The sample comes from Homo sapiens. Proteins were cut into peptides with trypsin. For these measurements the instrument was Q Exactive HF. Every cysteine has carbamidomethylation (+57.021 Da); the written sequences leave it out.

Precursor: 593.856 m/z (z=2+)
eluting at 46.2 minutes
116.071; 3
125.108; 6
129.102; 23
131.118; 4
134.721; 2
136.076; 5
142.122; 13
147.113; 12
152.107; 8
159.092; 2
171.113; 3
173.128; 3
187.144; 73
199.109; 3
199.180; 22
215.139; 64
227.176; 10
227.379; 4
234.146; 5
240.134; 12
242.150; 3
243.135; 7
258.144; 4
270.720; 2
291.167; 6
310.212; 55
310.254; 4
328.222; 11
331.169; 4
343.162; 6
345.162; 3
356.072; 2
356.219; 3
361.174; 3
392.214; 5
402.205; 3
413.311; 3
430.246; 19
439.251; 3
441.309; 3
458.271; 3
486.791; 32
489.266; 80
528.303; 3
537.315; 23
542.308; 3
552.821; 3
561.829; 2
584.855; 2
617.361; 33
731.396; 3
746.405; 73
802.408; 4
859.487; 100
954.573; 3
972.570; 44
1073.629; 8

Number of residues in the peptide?
A total of 10 residues.

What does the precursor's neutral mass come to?
1185.697 Da, where the mass equals 2 times (m/z − 1.00728).

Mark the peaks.
859.487	y7+
746.405	y6+
187.144	a2+
215.139	b2+
310.212	b3-H2O+
972.570	y8+
486.791	y8++
537.315	y9++
129.102	y1-H2O+
199.180	int. LI-CO
430.246	y7++
147.113	y1+
328.222	b3+
227.176	int. LI
1073.629	y9+
258.144	y2-NH3+
954.573	y8-H2O+
441.309	b4+
528.303	y9-H2O++
413.311	a4+
242.150	int. QL
584.855	parent-H2O++

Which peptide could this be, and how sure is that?
ITLITEQLQK
Estimated confidence: 0.95

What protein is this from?
Protein FAM53C (FAM53C, Q9NYF3), residues 2 to 11.

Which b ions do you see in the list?
b2, b3 and b4.

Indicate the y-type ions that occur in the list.
y1, y6, y7, y8 and y9.

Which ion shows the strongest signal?
That peak, m/z 859.487, is y7+: the last 7 residues (ITEQLQK), charge 1+.